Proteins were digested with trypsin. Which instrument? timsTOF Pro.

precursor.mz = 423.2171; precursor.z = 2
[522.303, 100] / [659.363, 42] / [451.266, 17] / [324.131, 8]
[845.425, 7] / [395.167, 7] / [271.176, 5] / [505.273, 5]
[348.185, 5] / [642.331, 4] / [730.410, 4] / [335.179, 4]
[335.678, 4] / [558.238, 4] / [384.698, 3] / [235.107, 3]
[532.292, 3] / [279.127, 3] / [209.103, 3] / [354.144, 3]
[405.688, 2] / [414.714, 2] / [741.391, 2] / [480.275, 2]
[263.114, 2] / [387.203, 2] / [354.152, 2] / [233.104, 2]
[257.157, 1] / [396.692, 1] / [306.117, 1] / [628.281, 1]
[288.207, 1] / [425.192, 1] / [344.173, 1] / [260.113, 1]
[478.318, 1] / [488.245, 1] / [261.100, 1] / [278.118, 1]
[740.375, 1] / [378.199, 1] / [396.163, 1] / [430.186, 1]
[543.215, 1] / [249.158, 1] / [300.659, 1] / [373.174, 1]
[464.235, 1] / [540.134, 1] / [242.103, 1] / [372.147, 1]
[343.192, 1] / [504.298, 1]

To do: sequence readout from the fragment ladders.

The neutral mass is 844.420 Da for the 2+ precursor at m/z 423.2171.

y ions, from the C-terminus, starting at water plus a proton (19.018):
y2 288.207: +269.189 = perhaps L/I + R (order unknown)
y3 451.266: +163.059 = Y
y4 522.303: +71.037 = A
y5 659.363: +137.060 = H
y6 730.410: +71.047 = A
Step from the last y ion to MH+: 115.02 = D

With a proton (1.007) as the starting point, the b ladder from the N-terminus reads:
b 324.131: +323.124 = perhaps H + W (order unknown)
b 395.167: +71.036 = A
b 558.238: +163.071 = Y
Delta mass, final b ion to full peptide (MH+ minus water): 269.18 = perhaps L/I + R (order unknown)

Sequence with mass gaps: DAHAY[269.189].

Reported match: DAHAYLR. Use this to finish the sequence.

The gap of 269.189 is LR, calculated 269.185.
The peptide's calculated mass is 844.419 Da.

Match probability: 99%
Labelled peaks: {"y2": 288.207, "y3": 451.266, "y4": 522.303, "y5": 659.363, "y6": 730.410, "b3": 324.131, "b4": 395.167, "b5": 558.238, "y2-17": 271.176, "y4-17": 505.273, "y5-17": 642.331, "b3-18": 306.117, "p": 845.425, "internal AH": 209.103, "internal AY": 235.107}